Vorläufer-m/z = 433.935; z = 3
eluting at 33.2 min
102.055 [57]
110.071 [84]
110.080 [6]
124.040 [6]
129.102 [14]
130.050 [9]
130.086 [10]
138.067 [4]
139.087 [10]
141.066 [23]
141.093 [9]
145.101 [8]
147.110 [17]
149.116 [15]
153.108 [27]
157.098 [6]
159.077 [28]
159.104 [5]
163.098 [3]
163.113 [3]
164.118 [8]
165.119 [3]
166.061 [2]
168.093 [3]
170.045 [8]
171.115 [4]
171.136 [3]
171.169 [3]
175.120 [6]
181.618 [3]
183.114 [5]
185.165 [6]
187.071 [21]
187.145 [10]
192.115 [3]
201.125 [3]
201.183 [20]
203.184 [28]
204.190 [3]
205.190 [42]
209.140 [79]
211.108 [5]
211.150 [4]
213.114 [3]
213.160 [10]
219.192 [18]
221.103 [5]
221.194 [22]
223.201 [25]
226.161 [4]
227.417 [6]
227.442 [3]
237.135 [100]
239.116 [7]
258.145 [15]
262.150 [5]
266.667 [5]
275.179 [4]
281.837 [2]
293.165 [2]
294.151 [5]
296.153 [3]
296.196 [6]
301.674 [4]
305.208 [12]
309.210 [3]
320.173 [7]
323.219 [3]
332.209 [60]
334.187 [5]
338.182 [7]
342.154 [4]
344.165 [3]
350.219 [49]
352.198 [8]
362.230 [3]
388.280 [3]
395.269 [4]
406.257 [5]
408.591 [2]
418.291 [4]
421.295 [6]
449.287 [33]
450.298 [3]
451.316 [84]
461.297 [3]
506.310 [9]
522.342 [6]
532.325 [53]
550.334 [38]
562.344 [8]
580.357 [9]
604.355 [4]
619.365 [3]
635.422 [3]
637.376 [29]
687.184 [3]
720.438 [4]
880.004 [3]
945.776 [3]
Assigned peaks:
102.06: immonium E
110.07: immonium H
159.08: int GE-CO
185.17: int VL-CO
187.07: int GE
209.14: a2
213.16: int VL
226.16: y1²⁺
237.14: b2
266.67: b5-H2O²⁺
332.21: b6²⁺
350.22: b3
449.29: b4
451.32: y1
522.34: a5
532.33: b5-H2O
550.33: b5
562.34: y2-H2O
580.36: y2
619.37: y3-H2O
637.38: y3
720.44: b7
Top candidate: HVLVTLGEK(+304.21), probability 0.99
Elemental formula: C52[13C]7H102N15[15N]O16 | Calculated mass: 1298.7865 Da | Matched intensity: 57% | Cleavages seen: 7 of 8 | Protein match: Myosin light chain 6B (MYL6B, A0A8C2SGM8) | Location: 171-179 | Precursor neutral mass: 1298.783 Da

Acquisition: The sample analysed here came from Capra hircus. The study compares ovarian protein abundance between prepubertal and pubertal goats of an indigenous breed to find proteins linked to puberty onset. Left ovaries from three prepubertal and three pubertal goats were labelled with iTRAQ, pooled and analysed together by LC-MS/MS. Sample conditions: strain: Anhui white goat; material: ovary; itraq mix: prepubertal and pubertal ovaries. Proteolysis was carried out with trypsin. Run on Q Exactive HF.